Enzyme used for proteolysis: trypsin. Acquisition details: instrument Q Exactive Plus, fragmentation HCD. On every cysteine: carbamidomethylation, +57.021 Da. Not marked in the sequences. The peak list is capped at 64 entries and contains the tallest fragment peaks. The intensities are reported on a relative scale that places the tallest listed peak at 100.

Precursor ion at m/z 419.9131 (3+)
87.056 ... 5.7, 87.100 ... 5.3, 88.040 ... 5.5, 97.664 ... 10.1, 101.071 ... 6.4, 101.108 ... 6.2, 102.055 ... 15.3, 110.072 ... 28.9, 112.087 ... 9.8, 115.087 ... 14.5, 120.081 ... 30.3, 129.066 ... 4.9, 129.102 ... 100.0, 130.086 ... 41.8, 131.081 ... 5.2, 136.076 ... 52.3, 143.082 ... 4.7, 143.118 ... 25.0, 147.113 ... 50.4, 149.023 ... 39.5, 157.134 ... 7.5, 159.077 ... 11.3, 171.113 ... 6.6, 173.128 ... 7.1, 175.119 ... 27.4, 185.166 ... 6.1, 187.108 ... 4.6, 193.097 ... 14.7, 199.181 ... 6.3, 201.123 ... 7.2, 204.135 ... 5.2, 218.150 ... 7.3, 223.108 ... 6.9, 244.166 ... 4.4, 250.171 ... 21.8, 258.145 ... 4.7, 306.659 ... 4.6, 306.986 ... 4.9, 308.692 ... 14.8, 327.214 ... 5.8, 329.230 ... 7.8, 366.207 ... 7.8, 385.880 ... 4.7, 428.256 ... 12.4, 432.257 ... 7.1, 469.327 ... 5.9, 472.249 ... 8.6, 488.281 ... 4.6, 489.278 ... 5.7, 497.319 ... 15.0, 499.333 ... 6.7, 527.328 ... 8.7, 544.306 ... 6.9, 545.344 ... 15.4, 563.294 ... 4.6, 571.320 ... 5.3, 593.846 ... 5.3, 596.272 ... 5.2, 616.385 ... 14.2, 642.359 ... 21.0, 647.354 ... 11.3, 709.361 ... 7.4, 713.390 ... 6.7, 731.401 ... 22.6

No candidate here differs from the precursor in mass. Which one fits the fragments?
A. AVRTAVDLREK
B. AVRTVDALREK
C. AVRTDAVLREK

Choice B (AVRTVDALREK).

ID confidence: 0.99
Peak assignments: 129.102 = y1-18, 147.113 = y1, 130.086 = y1-17, 143.118 = a2, 731.401 = y6, 642.359 = b6, 545.344 = y4, 102.055 = Imm-E, 308.692 = y5^2, 616.385 = y5, 428.256 = b4, 112.087 = Imm-R-17, 527.328 = b5, 472.249 = int(RTVD), 366.207 = y6^2, 432.257 = y3, 544.306 = y9^2, 713.390 = b7, 499.333 = a5, 171.113 = b2, 101.108 = Imm-K, 327.214 = b3, 88.040 = Imm-D, 593.846 = y10^2, 258.145 = y2-18